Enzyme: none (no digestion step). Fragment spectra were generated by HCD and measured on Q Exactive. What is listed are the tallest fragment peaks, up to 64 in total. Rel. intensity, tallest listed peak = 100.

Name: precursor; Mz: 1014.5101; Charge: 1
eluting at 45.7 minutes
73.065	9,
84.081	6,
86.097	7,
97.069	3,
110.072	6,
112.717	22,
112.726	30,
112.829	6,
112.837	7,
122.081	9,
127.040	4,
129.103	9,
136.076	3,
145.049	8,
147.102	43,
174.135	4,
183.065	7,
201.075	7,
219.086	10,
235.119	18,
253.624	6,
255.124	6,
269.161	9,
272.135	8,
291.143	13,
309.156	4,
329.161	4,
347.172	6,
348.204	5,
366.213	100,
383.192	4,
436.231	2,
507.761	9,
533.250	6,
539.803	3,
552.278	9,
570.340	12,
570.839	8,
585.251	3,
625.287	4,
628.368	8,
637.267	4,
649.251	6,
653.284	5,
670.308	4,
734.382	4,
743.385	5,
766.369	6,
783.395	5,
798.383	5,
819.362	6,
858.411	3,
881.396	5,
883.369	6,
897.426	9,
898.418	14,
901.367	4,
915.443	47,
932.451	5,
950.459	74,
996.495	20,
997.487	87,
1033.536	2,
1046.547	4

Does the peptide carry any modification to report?
No, nothing to report.

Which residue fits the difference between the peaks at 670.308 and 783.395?
The difference is 113.087, which corresponds to leucine or isoleucine (L/I), residue mass 113.084.

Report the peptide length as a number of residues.
8 residues.

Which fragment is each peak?
86.097  L/I immonium
110.072  H immonium
272.135  b2
533.250  b4
653.284  b5-NH3
670.308  b5
743.385  y6
766.369  b6-NH3
783.395  b6
858.411  y7
897.426  b7
996.495  p-H2O
997.487  p-NH3

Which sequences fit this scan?
RDFNHINV [very strong]
Likely co-fragmented peptide: SEVM[+15.9949]GEPHL [z=1] - y2 269.161, y3 366.213, y5 552.278, b6 649.251, y7 798.383